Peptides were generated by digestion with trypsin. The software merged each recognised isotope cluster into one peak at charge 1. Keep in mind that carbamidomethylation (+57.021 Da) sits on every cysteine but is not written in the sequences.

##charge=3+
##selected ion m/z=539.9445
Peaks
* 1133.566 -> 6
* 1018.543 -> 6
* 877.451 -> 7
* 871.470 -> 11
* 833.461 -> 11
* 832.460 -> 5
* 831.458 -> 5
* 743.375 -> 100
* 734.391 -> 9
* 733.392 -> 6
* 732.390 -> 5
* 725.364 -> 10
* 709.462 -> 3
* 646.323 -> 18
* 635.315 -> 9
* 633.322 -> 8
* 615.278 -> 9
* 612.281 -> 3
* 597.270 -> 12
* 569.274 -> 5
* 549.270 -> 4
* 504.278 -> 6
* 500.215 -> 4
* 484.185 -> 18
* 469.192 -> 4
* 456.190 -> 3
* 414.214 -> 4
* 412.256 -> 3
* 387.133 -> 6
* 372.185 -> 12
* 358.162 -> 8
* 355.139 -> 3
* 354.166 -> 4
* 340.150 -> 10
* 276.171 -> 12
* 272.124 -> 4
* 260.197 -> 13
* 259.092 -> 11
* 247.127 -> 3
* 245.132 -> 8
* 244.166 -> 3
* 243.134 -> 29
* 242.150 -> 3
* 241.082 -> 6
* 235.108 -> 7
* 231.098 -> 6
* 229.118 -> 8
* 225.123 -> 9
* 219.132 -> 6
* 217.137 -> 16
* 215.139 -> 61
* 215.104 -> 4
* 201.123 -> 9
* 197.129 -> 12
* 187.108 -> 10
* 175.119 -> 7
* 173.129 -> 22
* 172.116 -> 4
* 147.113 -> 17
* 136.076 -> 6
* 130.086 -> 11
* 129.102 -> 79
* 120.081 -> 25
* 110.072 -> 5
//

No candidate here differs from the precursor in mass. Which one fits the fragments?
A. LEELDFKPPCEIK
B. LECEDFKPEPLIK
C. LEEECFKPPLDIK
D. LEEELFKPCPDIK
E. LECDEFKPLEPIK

A
Per candidate, the matched b and y ions number 9 for A, 3 for B, 3 for C, 3 for D and 3 for E.

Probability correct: 99%
Fragment annotation: F immonium = 120.081, y1-18 = 129.102, y1-17 = 130.086, y1 = 147.113, internal LD-28 = 201.123, a2 = 215.139, b2-18 = 225.123, internal LD = 229.118, internal EE-28 = 231.098, internal EE-18 = 241.082, b2 = 243.134, internal EE = 259.092, y2 = 260.197, internal FK = 276.171, internal ELD-18 = 340.150, b3-18 = 354.166, internal ELD = 358.162, internal PCE = 387.133, internal PPCE = 484.185, internal PCEI = 500.215, internal LDFK = 504.278, y4 = 549.270, internal PPCEI = 597.270, y5 = 646.323, y6-18 = 725.364, y6 = 743.375, y7 = 871.470, y8 = 1018.543, y9 = 1133.566